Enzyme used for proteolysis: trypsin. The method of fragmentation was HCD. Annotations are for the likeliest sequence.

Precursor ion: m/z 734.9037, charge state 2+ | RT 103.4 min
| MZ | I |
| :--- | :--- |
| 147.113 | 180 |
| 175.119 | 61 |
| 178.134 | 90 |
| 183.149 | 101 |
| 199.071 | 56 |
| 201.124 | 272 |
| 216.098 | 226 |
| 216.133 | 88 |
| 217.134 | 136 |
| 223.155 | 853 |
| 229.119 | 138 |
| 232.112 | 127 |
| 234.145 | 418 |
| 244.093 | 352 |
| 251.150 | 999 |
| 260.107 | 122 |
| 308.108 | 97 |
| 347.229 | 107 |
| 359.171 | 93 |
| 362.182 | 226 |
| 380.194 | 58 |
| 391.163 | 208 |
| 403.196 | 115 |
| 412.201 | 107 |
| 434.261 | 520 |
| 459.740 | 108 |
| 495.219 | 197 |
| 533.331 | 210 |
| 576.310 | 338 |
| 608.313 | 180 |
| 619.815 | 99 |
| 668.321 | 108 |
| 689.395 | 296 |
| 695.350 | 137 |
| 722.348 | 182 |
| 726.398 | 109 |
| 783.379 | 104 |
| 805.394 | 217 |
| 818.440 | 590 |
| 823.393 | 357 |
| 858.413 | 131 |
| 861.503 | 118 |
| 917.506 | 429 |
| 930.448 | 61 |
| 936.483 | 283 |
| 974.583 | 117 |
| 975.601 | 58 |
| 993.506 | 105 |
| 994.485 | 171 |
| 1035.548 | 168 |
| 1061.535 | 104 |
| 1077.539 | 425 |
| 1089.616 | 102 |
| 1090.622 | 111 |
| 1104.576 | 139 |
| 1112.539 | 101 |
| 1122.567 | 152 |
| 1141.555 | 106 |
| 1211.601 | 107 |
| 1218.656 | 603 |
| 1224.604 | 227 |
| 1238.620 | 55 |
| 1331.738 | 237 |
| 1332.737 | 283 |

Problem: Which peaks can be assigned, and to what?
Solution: 147.113: y_1, 234.145: y_2, 347.229: y_3, 434.261: y_4, 533.331: y_5, 861.503: y_8, 974.583: y_9, 1089.616: y_10, 1218.656: y_11, 1331.738: y_12, 251.150: b_2, 380.194: b_3, 495.219: b_4, 608.313: b_5, 722.348: b_6, 823.393: b_7, 412.201: b_7++, 936.483: b_8, 1035.548: b_9, 1122.567: b_10, 216.133: y_2-H2O, 362.182: b_3-H2O, 805.394: b_7-H2O, 403.196: b_7-H2O++, 459.740: b_8-H2O++, 1104.576: b_10-H2O, 223.155: a_2, 726.398: precursor-NH3++, 201.124: int(SL), 216.098: int(NT), 229.119: int(DL), 1090.622: y_10 iso1, 1332.737: y_12 iso1

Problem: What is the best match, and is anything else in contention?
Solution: HLEDLNTLVSLSK (firm)
Likely interfering peptide: NEFC(cam)VEISVNTR, 2+, precursor 734.35. Ions: 175.119: y_1, 244.093: b_2, 391.163: b_3, 576.310: y_5, 689.395: y_6, 818.440: y_7, 917.506: y_8, 1077.539: y_9, 1224.604: y_10